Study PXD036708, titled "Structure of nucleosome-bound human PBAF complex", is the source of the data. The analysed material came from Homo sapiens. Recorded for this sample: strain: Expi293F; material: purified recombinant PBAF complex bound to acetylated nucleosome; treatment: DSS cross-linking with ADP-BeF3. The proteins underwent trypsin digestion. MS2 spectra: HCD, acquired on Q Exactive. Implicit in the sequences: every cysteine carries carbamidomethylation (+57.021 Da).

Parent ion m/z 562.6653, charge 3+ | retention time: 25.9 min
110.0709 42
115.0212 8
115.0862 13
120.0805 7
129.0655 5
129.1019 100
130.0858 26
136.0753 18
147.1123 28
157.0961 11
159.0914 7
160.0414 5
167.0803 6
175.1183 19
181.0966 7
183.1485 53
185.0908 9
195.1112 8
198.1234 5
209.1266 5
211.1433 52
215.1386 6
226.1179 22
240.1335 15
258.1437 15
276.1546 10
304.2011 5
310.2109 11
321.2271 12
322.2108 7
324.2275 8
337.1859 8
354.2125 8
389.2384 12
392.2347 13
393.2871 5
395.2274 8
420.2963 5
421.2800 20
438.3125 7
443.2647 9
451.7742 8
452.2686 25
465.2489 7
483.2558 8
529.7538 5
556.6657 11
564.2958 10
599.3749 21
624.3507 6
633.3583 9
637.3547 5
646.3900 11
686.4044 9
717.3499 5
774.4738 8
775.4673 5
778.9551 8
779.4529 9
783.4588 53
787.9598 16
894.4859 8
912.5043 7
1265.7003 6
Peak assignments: none made
Best candidate: unidentified
Neutral mass: 1684.974 Da